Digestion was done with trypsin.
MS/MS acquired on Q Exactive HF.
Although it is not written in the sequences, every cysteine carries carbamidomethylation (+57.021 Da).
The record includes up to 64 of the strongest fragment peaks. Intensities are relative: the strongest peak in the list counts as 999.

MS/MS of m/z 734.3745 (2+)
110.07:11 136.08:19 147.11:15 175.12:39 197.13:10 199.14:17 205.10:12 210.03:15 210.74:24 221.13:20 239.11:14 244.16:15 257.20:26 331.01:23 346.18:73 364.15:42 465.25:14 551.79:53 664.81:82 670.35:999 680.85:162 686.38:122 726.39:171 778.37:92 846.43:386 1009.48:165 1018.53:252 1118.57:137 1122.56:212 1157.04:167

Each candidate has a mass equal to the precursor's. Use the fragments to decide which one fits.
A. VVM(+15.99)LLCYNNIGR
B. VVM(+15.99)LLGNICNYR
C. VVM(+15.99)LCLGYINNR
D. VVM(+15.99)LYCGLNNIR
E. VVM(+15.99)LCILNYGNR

Candidate D.

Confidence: 0.99
Peak labels:
ion	m/z
imm Y	136.08
y1	175.12
b2	199.14
b3	346.18
y6	686.38
y7	846.43
y8	1009.48
y9	1122.56